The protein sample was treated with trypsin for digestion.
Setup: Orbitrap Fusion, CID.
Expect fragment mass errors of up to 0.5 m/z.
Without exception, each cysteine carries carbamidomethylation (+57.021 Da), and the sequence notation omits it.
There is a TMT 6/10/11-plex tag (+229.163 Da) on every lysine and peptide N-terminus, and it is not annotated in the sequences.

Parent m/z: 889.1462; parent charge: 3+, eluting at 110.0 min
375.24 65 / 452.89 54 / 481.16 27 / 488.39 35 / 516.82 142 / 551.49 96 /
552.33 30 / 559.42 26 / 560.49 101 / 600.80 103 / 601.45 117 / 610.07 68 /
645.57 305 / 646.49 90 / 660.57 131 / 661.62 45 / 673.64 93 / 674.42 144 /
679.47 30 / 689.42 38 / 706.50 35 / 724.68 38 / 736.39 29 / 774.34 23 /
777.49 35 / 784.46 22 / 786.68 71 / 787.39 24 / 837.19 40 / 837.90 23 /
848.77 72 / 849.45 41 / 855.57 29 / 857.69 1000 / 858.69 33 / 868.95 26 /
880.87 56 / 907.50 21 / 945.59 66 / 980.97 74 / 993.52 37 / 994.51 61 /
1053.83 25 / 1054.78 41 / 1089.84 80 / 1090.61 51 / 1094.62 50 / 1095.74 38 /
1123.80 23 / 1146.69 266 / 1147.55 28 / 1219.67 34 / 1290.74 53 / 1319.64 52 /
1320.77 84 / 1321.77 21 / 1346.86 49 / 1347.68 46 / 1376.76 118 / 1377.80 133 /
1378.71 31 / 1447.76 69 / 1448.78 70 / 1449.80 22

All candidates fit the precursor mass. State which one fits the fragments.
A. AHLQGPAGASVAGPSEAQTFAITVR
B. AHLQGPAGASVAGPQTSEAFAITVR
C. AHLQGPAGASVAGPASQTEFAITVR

B = AHLQGPAGASVAGPQTSEAFAITVR.

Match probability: 99%
Labelled peaks: 375.24 -> y3, 488.39 -> y4, 559.42 -> y5, 706.50 -> y6, 777.49 -> y7, 993.52 -> y9, 1094.62 -> y10, 1319.64 -> y12, 660.57 -> y12^2, 1376.76 -> y13, 1447.76 -> y14, 724.68 -> y14^2, 551.49 -> b3, 679.47 -> b4, 736.39 -> b5, 516.82 -> b9^2, 560.49 -> b10^2, 645.57 -> b12^2, 1346.86 -> b13, 673.64 -> b13^2, 786.68 -> b15^2, 837.19 -> b16^2, 1089.84 -> b21^2, 552.33 -> b3 M+1, 1095.74 -> y10 M+1, 1347.68 -> b13 M+1, 1448.78 -> y14 M+1